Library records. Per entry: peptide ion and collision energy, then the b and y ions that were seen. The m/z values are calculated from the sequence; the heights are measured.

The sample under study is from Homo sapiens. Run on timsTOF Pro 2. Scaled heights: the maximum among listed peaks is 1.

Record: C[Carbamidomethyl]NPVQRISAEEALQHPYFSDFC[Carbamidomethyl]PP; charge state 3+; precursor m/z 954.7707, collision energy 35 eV
(213.123, 0.88) y_2
(373.154, 0.55) y_3
(478.243, 0.66) b_8 2+
(722.281, 0.14) y_6
(798.894, 0.46) b_14 2+
(854.377, 0.76) y_14 2+
(867.423, 0.46) b_15 2+
(869.350, 0.31) y_7
(954.417, 0.54) y_16 2+
(955.478, 0.52) b_8
(997.481, 0.22) b_17 2+
(1071.015, 0.76) b_18 2+
(1114.531, 0.46) b_19 2+
(1172.045, 0.10) b_20 2+
(1245.579, 0.87) b_21 2+
(1246.089, 0.38) y_21 2+
(1266.525, 0.28) y_10
(1325.594, 1.00) b_22 2+

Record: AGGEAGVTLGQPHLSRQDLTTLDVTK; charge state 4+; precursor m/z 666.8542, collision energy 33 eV
(315.130, 0.87) b_4
(386.167, 1.00) b_5
(443.188, 0.46) b_6
(462.256, 0.47) y_4
(645.357, 0.53) y_11 2+
(676.388, 0.73) y_6
(862.471, 0.93) y_15 2+
(887.945, 0.47) b_18 2+
(890.519, 0.43) y_8
(955.010, 0.59) y_17 2+
(1005.546, 0.08) y_9
(1011.553, 0.31) y_18 2+
(1062.076, 0.71) y_19 2+
(1111.611, 0.60) y_20 2+

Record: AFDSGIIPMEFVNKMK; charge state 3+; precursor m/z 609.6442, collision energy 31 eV
(334.140, 0.58) b_3
(421.172, 1.00) b_4
(513.759, 0.51) y_8 2+
(562.286, 0.90) y_9 2+
(591.277, 0.63) b_6
(618.828, 0.68) y_10 2+
(619.360, 0.33) y_5
(704.361, 0.19) b_7
(747.396, 0.50) y_13 2+
(766.428, 0.22) y_6
(804.910, 0.49) y_14 2+
(878.444, 0.41) y_15 2+
(895.471, 0.29) y_7
(1026.511, 0.30) y_8
(1123.564, 0.42) y_9
(1236.648, 0.88) y_10

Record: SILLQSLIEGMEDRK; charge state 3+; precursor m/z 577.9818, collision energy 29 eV
(314.207, 0.66) b_3
(489.240, 0.86) y_8 2+
(547.283, 0.68) y_4
(555.350, 0.12) b_5
(653.327, 1.00) y_11 2+
(709.869, 0.83) y_12 2+
(766.411, 0.82) y_13 2+
(822.953, 0.69) y_14 2+
(864.388, 0.78) y_7
(977.472, 0.46) y_8

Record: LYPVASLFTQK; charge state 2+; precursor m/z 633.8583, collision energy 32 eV
(277.155, 0.73) b_2
(374.207, 0.49) b_3
(523.287, 0.51) y_4
(723.404, 0.88) y_6
(744.429, 1.00) b_7
(794.441, 0.76) y_7
(893.509, 0.05) y_8
(990.562, 0.30) y_9
(1153.625, 0.06) y_10

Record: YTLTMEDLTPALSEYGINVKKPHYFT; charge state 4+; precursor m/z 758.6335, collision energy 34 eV
(610.291, 0.83) b_5
(664.309, 0.47) y_5
(739.333, 0.80) b_6
(792.404, 0.52) y_6
(798.414, 0.69) y_13 2+
(841.930, 0.86) y_14 2+
(854.360, 0.65) b_7
(898.473, 0.76) y_15 2+
(933.991, 0.69) y_16 2+
(967.444, 0.49) b_8
(982.517, 1.00) y_17 2+
(1033.041, 0.53) y_18 2+
(1068.492, 0.71) b_9
(1236.582, 0.79) b_11